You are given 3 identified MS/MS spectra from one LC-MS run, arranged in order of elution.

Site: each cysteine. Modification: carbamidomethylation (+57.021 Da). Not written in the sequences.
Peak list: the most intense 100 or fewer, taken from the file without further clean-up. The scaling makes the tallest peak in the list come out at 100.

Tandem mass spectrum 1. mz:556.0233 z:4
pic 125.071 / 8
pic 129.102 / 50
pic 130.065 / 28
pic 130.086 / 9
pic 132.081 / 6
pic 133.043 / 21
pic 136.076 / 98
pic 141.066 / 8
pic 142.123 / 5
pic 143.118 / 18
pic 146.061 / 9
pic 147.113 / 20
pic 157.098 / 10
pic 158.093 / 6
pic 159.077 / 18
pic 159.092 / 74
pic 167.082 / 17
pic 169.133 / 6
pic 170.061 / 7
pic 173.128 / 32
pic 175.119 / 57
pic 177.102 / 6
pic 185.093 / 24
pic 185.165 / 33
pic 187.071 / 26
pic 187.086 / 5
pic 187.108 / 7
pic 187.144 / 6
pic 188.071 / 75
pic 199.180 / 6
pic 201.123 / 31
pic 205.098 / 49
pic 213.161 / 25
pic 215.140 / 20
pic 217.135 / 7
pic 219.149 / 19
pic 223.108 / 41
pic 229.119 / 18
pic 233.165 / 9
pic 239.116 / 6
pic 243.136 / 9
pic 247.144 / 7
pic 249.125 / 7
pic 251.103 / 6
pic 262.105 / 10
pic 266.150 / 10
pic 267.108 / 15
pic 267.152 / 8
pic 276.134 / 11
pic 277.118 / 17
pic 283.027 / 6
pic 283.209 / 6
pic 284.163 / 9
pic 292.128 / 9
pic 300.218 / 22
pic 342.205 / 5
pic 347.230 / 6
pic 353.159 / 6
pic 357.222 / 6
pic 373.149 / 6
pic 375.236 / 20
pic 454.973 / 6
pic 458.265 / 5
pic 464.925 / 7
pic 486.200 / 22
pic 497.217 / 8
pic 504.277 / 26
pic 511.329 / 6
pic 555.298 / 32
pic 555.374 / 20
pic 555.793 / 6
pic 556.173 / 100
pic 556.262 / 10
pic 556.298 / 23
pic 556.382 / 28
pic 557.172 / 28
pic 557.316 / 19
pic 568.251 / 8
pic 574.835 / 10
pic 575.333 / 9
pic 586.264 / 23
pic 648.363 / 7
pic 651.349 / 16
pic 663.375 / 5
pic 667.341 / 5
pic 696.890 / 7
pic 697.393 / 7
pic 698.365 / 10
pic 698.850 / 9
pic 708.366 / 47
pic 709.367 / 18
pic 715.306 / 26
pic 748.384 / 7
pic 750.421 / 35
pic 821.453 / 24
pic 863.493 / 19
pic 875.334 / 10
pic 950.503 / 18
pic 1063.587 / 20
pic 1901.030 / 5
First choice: HEFTAECPSVLELGFETVR (99%)
Molecular formula: C98H149N25O32S
Bond coverage: 12 of 18
Source protein: Beta-crystallin A4 (CRYBA4, P53673)
Labelled peaks: 175.119 = y1, 375.236 = y3, 504.277 = y4, 651.349 = y5, 708.366 = y6, 821.453 = y7, 950.503 = y8, 1063.587 = y9, 267.108 = b2, 586.264 = b5, 715.306 = b6, 875.334 = b7, 158.093 = y1-NH3, 357.222 = y3-H2O, 497.217 = b4-H2O, 568.251 = b5-H2O, 239.116 = a2, 266.150 = int(PSV-H2O), 284.163 = int(PSV), 342.205 = int(VLE), 133.043 = imm. C(cam), 709.367 = y6 13C

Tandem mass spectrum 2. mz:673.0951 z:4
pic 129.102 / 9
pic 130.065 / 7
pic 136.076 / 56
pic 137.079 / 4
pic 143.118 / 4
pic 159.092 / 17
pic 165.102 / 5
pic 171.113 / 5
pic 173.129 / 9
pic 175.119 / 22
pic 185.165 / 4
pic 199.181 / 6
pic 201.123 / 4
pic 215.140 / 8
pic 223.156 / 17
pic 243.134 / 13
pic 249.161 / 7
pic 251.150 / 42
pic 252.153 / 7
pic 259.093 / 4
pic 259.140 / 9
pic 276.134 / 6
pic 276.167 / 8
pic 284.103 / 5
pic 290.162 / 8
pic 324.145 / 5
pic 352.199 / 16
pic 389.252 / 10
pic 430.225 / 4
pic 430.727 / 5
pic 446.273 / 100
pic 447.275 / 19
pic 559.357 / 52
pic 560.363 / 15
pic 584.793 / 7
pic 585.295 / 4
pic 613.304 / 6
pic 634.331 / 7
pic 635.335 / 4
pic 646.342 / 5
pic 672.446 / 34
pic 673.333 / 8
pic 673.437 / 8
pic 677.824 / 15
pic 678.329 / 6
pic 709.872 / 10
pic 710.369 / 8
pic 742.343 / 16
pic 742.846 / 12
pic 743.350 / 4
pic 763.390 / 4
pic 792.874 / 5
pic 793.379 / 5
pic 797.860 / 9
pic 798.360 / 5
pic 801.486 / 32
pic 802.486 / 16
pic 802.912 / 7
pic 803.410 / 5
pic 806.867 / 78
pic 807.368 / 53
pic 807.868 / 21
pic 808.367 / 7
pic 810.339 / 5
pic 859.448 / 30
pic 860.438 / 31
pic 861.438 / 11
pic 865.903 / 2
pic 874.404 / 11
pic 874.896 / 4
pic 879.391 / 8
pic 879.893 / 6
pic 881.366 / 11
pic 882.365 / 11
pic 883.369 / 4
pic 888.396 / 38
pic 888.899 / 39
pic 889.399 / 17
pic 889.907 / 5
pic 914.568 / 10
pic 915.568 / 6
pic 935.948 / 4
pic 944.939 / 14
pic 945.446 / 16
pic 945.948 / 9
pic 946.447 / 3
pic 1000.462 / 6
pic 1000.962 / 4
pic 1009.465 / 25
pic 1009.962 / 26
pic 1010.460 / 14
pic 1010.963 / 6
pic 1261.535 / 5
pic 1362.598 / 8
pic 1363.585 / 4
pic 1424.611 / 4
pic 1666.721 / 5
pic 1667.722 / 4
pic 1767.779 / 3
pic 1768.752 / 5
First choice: HLTPTGREFEGEEEYLEILGITR (99%)
Molecular formula: C119H185N31O40
Bond coverage: 15 of 22
Source protein: Limbic system-associated membrane protein (LSAMP, Q13449)
Labelled peaks: 175.119 = y1, 276.167 = y2, 389.252 = y3, 446.273 = y4, 559.357 = y5, 801.486 = y7, 914.568 = y8, 585.295 = y20⁴⁺, 251.150 = b2, 352.199 = b3, 584.793 = b10²⁺, 613.304 = b11²⁺, 677.824 = b12²⁺, 742.343 = b13²⁺, 806.867 = b14²⁺, 888.396 = b15²⁺, 944.939 = b16²⁺, 1009.465 = b17²⁺, 259.140 = y2-NH3, 797.860 = b14-H2O²⁺, 879.391 = b15-H2O²⁺, 1000.462 = b17-H2O²⁺, 223.156 = a2, 143.118 = int(LG-CO), 171.113 = int(LG), 215.140 = int(LT), 243.134 = int(LE), 259.093 = int(EE), 136.076 = imm. Y, 137.079 = imm. Y 13C, 252.153 = b2 13C, 447.275 = y4 13C, 560.363 = y5 13C, 678.329 = b12²⁺ 13C, 742.846 = b13²⁺ 13C, 743.350 = b13²⁺ 13C2, 798.360 = b14-H2O²⁺ 13C, 802.486 = y7 13C, 807.368 = b14²⁺ 13C, 807.868 = b14²⁺ 13C2, 808.367 = b14²⁺ 13C3, 879.893 = b15-H2O²⁺ 13C, 888.899 = b15²⁺ 13C, 889.399 = b15²⁺ 13C2, 889.907 = b15²⁺ 13C3, 915.568 = y8 13C, 945.446 = b16²⁺ 13C, 945.948 = b16²⁺ 13C2, 946.447 = b16²⁺ 13C3, 1000.962 = b17-H2O²⁺ 13C, 1009.962 = b17²⁺ 13C, 1010.460 = b17²⁺ 13C2, 1010.963 = b17²⁺ 13C3

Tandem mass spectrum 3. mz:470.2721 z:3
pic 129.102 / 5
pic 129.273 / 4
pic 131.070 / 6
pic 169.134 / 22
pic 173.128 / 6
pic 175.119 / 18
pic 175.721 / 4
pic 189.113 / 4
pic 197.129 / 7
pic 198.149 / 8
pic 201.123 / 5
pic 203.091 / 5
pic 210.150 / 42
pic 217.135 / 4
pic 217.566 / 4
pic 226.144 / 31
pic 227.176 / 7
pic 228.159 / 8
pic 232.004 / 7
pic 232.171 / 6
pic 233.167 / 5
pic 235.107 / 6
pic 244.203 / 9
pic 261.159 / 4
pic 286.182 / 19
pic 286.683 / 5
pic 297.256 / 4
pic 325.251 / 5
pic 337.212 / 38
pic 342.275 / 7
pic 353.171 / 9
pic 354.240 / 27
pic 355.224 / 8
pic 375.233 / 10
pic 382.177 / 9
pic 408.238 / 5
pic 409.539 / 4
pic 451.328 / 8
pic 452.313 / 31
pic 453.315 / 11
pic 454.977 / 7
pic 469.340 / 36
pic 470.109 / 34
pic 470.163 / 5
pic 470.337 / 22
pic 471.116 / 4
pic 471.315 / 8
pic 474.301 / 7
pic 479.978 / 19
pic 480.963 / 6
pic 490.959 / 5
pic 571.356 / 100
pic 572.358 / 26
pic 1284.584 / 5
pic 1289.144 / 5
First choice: IFSFFPVPVTVR (90%)
Molecular formula: C71H105N15O15
Bond coverage: 5 of 11
Source protein: Mineralization regulator ANKH (ANKH, Q9HCJ1)
Labelled peaks: 175.119 = y1, 375.233 = y3, 474.301 = y4, 571.356 = y5, 286.182 = y5²⁺, 261.159 = b2, 233.167 = a2, 382.177 = int(FSF), 286.683 = y5²⁺ 13C, 572.358 = y5 13C

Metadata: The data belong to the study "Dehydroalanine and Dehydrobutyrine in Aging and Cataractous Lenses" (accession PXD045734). The specimen is from Homo sapiens. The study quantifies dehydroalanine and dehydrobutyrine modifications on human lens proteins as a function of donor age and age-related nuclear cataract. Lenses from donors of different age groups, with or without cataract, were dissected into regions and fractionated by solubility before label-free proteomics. The sample: material: lens fiber cells; extract: urea-insoluble fraction; lens region: cortex. Proteolysis: trypsin. Instrument: Q Exactive, HCD.